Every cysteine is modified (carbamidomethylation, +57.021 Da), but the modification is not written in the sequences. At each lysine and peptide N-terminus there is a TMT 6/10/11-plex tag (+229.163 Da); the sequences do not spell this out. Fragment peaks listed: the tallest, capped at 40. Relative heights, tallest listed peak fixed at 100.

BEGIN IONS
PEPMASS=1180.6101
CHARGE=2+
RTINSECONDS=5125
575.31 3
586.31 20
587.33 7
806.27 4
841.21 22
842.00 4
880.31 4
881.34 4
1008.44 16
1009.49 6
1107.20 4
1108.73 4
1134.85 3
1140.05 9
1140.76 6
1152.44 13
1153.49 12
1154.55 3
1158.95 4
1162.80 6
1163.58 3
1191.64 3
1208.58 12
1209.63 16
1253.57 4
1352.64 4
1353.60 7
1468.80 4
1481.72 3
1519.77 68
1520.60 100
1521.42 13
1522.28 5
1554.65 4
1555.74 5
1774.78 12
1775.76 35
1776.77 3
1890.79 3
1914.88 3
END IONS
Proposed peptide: AAVN(+0.98)GYSGSDTVGAGFTQAK
Confidence: 85%
Could also be: another sequence or form [15%]
Mods: deamidation on N4 | Molecular formula: C97[13C]8H164N24[15N]2O35 | Mass error: -0.2 ppm | Explained intensity: 64% | Bond coverage: 7 of 19 | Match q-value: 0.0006 | Protein's organism: Homo sapiens | Measured neutral mass: 2359.206 Da
Fragment ions:
y3	575.31
y6	880.31
y8	1008.44
y10	1208.58
y14	1554.65
y16	1774.78
b4	586.31
b6	806.27
b10	1152.44
b11	1253.57
b12	1352.64
y10-NH3	1191.64
b15-H2O	1519.77
b15-NH3	1520.60
b4 isotope	587.33
b10 isotope	1153.49
b15-NH3 isotope	1521.42

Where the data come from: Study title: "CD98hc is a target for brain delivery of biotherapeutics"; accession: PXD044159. Sample organism: Homo sapiens. Cleavage enzyme: trypsin. For these measurements the instrument was Orbitrap Fusion and fragmentation was done by CID. Low-resolution MS/MS; allow 0.5 m/z on fragment masses.